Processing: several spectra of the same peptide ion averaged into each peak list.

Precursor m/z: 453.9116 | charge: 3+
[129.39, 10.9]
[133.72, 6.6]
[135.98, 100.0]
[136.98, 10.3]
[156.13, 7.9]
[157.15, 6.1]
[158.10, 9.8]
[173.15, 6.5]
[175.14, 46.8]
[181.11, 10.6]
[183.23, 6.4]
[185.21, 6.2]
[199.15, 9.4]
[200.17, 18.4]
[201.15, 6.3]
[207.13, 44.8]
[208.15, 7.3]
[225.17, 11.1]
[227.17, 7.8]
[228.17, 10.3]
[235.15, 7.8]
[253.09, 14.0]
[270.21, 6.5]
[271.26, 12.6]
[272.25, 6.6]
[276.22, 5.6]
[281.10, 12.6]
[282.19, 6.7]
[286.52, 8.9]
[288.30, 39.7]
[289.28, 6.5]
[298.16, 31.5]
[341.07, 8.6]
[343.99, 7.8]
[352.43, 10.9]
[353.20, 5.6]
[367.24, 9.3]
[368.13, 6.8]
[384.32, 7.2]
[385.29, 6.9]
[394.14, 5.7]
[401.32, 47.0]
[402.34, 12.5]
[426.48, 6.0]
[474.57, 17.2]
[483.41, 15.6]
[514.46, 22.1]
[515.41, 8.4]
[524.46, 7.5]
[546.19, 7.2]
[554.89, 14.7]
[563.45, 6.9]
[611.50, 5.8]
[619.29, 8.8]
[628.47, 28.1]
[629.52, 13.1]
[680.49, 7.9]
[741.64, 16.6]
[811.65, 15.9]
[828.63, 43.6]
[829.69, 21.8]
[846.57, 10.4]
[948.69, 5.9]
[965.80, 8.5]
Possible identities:
1. AYC(cam)HSLNLLLR: very strong
Formula: C60H98N18O16S; Monoisotopic mass: 1358.7129 Da; Matched intensity: 61%
Fragment ions: imm(Y) 135.98 | y1-NH3 158.10 | y1 175.14 | a2 207.13 | b2 235.15 | y2-H2O 270.21 | y2-NH3 271.26 | y2 288.30 | y3-NH3 384.32 | y3 401.32 | y3 isotope 402.34 | y8-H2O++ 474.57 | y8++ 483.41 | y4 514.46 | y4 isotope 515.41 | y9++ 563.45 | y5-NH3 611.50 | b5 619.29 | y5 628.47 | y5 isotope 629.52 | y6 741.64 | y7 828.63 | y7 isotope 829.69 | b7 846.57 | y8-NH3 948.69 | y8 965.80

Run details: Source organism: Zea mays. Acquired with HCD fragmentation. Expect fragment mass errors of up to 0.5 m/z.